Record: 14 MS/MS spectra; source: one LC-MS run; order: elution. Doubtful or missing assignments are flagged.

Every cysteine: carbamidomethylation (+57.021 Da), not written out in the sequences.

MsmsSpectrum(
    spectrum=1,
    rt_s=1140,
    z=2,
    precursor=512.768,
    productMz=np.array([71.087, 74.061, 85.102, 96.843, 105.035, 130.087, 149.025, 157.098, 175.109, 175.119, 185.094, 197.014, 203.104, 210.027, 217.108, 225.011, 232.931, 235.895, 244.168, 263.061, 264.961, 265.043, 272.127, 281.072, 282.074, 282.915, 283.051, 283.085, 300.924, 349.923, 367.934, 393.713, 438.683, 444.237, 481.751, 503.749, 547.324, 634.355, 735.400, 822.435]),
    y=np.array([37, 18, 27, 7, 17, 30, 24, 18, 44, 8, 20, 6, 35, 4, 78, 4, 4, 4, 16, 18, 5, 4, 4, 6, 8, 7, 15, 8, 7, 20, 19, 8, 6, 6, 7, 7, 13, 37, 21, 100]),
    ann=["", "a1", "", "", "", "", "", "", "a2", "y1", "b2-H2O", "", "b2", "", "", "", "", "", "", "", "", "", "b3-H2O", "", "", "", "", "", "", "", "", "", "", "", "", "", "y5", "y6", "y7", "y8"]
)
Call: TTSTSSATLR (good, 95%)

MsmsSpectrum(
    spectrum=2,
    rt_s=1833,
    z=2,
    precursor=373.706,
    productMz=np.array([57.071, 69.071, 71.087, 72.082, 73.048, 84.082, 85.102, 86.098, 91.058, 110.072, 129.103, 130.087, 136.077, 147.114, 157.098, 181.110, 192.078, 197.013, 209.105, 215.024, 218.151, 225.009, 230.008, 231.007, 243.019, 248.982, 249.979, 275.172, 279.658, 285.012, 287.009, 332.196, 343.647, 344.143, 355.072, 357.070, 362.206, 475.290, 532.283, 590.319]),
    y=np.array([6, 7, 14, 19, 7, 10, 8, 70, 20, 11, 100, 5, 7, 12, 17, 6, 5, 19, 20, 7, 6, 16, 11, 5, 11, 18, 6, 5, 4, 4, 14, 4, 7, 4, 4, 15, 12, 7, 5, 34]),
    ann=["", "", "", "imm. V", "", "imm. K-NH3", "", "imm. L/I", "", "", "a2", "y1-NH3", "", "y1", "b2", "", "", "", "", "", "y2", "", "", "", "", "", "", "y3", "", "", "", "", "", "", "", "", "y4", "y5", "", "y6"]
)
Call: GVDLSGAK (good, 95%)

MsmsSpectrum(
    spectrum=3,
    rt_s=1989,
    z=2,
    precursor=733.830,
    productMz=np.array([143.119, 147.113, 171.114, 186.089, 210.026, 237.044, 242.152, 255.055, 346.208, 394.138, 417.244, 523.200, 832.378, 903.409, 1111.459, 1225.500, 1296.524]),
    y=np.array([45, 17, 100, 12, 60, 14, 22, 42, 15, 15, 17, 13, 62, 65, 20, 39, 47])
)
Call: no peptide assigned

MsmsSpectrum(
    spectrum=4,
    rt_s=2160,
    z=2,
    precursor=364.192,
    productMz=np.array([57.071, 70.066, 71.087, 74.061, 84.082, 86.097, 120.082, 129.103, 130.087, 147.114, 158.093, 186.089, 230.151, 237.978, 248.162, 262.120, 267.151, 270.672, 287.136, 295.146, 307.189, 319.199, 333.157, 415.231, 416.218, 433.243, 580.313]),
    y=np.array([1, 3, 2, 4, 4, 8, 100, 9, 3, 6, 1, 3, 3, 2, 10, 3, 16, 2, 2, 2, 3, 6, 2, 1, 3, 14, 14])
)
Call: unknown

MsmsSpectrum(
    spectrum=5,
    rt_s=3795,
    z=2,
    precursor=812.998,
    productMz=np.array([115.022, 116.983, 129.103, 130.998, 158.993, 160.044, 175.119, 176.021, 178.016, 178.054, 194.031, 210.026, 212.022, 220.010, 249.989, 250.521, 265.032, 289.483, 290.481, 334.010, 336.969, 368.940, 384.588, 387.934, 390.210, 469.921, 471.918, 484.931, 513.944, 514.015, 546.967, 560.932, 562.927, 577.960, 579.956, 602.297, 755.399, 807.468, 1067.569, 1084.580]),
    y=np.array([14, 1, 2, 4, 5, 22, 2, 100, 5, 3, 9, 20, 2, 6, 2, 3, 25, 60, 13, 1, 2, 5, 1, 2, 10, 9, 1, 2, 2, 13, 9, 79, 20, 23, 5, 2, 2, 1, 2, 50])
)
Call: unknown

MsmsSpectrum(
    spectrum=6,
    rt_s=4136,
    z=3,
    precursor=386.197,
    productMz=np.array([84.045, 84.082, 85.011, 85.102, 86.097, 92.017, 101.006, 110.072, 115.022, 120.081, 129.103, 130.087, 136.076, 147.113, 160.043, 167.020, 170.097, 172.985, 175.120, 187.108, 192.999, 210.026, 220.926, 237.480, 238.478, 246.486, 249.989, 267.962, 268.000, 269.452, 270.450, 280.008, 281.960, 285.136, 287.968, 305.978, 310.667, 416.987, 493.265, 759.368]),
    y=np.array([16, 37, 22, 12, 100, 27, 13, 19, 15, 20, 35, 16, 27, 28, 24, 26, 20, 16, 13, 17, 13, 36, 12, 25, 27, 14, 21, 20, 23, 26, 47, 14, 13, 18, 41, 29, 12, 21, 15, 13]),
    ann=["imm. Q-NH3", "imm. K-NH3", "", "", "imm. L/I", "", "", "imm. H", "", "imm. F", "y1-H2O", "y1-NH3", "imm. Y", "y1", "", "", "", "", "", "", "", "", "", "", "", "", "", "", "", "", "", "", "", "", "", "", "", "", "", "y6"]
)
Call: LFHSYQAYK (tentative, 45%) / another sequence or form (tentative, 55%)

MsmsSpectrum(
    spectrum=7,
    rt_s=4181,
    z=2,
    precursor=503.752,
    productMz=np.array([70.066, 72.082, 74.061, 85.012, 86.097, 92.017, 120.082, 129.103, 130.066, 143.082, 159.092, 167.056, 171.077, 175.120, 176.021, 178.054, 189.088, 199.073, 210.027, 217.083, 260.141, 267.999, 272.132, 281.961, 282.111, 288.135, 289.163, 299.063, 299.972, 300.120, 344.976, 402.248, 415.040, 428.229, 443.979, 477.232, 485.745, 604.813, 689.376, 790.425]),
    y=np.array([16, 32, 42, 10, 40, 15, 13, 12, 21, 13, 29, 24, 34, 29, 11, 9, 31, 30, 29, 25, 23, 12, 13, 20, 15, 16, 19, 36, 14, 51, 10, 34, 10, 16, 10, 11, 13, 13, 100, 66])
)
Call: no peptide assigned

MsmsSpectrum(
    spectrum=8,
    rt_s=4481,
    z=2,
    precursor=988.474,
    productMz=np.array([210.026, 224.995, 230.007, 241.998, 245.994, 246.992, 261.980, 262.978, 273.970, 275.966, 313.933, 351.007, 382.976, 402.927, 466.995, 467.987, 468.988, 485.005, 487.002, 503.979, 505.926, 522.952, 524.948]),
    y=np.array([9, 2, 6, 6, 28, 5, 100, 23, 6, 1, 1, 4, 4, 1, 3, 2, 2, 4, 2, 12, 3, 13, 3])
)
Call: no peptide assigned

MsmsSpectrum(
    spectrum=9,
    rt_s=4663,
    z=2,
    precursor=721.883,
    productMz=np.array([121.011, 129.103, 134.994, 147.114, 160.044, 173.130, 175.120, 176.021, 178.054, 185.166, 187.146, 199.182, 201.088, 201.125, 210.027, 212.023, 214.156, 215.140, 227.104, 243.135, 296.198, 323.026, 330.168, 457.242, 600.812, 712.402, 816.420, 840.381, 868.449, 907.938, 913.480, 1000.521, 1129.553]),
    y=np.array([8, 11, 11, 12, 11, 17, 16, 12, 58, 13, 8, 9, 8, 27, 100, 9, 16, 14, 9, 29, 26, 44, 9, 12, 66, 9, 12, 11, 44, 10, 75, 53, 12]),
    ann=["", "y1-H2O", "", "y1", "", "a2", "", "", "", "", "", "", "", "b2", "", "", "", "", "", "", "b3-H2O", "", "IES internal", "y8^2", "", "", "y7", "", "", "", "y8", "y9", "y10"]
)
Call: VTIESPPLECVAK (good, 95%)

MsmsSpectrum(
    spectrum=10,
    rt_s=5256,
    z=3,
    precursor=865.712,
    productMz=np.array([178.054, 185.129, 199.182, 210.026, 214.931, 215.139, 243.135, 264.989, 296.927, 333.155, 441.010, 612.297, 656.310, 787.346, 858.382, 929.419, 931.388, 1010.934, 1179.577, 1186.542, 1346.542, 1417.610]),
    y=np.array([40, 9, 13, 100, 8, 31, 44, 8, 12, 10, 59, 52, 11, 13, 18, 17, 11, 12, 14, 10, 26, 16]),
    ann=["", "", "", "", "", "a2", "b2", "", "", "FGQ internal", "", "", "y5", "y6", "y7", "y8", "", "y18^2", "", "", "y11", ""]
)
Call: IEFGQVGSTQMACEQAAMDQEHK (good, 90%)

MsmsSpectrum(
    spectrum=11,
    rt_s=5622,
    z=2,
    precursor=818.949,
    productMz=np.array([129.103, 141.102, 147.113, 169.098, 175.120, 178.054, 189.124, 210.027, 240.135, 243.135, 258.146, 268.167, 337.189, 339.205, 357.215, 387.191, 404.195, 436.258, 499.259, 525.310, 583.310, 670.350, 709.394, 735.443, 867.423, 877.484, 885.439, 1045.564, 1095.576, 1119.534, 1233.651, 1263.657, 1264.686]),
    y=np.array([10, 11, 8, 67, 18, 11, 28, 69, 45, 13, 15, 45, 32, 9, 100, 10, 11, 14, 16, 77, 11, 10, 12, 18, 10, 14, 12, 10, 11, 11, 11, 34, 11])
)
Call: none found

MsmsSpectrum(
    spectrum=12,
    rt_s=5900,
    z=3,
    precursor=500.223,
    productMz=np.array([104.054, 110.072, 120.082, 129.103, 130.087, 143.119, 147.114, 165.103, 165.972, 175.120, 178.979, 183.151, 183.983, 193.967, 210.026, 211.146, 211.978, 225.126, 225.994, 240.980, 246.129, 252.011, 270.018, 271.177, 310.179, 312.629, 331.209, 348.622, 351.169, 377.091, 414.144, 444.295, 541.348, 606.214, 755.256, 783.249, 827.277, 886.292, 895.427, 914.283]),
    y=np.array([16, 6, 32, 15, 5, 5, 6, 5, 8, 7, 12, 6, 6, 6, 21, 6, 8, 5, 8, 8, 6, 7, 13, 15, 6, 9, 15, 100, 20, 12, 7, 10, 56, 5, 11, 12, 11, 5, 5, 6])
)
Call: not identified

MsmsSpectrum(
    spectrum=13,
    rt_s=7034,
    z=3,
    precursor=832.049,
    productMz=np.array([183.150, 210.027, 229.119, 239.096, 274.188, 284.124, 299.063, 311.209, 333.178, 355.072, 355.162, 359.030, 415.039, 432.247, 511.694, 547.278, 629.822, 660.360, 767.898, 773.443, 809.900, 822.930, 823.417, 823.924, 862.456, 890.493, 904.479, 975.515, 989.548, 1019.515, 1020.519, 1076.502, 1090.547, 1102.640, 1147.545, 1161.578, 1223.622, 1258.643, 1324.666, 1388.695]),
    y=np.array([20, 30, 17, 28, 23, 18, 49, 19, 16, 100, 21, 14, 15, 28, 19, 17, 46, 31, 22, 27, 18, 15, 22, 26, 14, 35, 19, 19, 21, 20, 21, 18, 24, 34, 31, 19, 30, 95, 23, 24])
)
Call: not identified

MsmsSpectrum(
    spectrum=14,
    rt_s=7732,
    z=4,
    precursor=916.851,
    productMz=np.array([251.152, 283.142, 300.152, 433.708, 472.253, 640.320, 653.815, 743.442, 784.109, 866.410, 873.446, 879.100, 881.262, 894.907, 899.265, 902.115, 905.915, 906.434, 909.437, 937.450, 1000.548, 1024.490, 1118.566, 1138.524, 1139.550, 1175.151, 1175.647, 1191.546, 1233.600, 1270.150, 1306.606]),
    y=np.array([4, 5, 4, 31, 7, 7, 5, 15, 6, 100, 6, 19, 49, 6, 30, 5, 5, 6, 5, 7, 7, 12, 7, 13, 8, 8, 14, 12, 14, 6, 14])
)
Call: no reliable match

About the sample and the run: The proteins had been digested by trypsin. The mass spectrometer used for acquisition was Q Exactive.